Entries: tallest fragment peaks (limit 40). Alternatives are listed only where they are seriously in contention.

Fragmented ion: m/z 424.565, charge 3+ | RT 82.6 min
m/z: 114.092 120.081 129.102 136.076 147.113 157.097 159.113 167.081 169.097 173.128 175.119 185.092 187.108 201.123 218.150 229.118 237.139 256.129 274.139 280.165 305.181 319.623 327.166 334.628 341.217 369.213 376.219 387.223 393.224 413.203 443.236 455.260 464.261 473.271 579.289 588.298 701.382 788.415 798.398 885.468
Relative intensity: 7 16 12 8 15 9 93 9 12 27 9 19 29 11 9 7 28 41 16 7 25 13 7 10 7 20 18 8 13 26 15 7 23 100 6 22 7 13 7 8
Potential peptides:
1) SVSLPSLDPASAK [0.99]
PTMs: none | Calculated monoisotopic mass: 1270.6769 Da | Explained intensity: 79% | Cleavages seen: 11 of 12 | Organism: Homo sapiens
Peaks accounted for:
mz,ion
129.102,y(1)-H2O
147.113,y(1)
157.097,internal-PS-CO
159.113,a(2)
167.081,internal-PS-H2O
169.097,b(2)-H2O
185.092,internal-PS
187.108,b(2)
201.123,y(2)-NH3
218.150,y(2)
229.118,internal-LD
237.139,y(5)^2
256.129,b(3)-H2O
274.139,b(3)
305.181,y(3)
327.166,internal-PASA
369.213,b(4)-H2O
376.219,y(4)
387.223,b(4)
413.203,internal-PSLD
443.236,y(9)^2
455.260,y(5)-H2O
473.271,y(5)
588.298,y(6)
701.382,y(7)
788.415,y(8)
885.468,y(9)

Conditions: Origin (species): Homo sapiens. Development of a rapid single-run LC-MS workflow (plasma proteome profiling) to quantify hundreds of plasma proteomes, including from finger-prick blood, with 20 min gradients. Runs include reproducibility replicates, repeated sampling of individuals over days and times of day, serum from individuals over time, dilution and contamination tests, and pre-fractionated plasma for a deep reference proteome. For digestion, trypsin was used. The fragmentation method was HCD.